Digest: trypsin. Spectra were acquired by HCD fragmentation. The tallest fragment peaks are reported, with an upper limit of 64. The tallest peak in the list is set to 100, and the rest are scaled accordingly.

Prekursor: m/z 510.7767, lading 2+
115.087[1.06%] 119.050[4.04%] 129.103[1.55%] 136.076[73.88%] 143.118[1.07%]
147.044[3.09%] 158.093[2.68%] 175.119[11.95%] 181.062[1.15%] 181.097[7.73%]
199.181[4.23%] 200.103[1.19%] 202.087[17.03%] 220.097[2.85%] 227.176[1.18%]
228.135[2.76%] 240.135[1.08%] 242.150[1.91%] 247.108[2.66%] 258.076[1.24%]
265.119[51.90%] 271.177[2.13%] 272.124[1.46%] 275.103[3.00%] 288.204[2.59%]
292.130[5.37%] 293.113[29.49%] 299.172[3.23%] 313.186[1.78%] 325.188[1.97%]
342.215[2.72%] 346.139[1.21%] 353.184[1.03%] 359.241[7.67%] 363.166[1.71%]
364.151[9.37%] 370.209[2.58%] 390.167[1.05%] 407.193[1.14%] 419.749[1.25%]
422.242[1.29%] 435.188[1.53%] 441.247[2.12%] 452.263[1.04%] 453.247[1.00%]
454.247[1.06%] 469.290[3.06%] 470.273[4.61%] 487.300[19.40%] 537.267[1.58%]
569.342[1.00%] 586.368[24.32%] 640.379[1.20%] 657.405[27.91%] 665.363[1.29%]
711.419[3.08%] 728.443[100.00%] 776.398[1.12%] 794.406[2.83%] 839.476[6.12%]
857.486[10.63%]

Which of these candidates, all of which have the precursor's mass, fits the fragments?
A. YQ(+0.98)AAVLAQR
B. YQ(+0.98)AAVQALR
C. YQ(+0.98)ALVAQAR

YQ(+0.98)AAVQALR, candidate B. Matched b and y ions per candidate: 9 for A, 11 for B and 6 for C.

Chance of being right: 0.99
Identified fragments: 136.076 [imm Y], 158.093 [y1-NH3], 175.119 [y1], 200.103 [int QA], 228.135 [int VQ], 242.150 [int AAV], 265.119 [a2], 271.177 [y2-NH3], 272.124 [int Q(+0.98)AA], 275.103 [b2-H2O], 288.204 [y2], 293.113 [b2], 299.172 [int AVQ], 313.186 [int QAL], 342.215 [y3-NH3], 346.139 [b3-H2O], 359.241 [y3], 364.151 [b3], 370.209 [int AAVQ], 407.193 [a4], 435.188 [b4], 469.290 [y4-H2O], 470.273 [y4-NH3], 487.300 [y4], 569.342 [y5-NH3], 586.368 [y5], 640.379 [y6-NH3], 657.405 [y6], 711.419 [y7-NH3], 728.443 [y7], 857.486 [y8]